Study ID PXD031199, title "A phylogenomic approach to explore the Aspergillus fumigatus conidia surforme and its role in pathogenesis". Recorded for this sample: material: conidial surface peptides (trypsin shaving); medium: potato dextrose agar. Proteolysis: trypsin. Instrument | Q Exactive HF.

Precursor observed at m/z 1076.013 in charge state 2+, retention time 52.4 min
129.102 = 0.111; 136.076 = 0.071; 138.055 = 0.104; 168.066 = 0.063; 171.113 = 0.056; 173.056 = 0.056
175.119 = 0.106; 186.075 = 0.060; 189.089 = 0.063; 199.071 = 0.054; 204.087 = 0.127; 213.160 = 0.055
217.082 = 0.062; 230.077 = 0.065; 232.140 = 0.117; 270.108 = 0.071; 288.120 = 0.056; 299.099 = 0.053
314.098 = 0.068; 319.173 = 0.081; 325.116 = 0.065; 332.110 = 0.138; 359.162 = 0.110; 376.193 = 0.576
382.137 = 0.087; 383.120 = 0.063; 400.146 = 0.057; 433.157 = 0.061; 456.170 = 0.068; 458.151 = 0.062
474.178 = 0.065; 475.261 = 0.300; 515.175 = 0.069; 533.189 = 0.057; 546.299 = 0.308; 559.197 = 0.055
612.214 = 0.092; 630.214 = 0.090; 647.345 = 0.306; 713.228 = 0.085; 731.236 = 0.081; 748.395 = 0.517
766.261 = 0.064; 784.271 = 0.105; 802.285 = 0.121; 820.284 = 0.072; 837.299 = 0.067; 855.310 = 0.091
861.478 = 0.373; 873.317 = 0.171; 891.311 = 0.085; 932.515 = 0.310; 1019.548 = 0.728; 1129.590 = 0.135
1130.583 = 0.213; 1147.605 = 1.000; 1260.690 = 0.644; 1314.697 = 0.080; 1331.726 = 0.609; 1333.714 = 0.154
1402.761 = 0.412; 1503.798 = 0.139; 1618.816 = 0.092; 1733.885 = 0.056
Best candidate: GDGSTDDTAAIQSALTTAVGSGR, 99%
Mods: none | Backbone bonds with an ion: 18 of 22 | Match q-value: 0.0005 | Precursor neutral mass: 2150.011 Da
Annotation:
171.113 internal AV
173.056 b2
175.119 y1
189.089 internal ST
199.071 internal TD-H2O
217.082 internal TD
230.077 b3
232.140 y2
270.108 internal DTA-H2O
288.120 internal DTA
299.099 b4-H2O
314.098 internal TDD-H2O
319.173 y3
332.110 internal TDD
376.193 y4
400.146 b5-H2O
433.157 internal TDDT
475.261 y5
515.175 b6-H2O
546.299 y6
647.345 y7
748.395 y8
802.285 b9-H2O
861.478 y9
873.317 b10-H2O
932.515 y10
1019.548 y11
1129.590 y12-H2O
1130.583 y12-NH3
1147.605 y12
1260.690 y13
1314.697 y14-NH3
1331.726 y14
1402.761 y15
1503.798 y16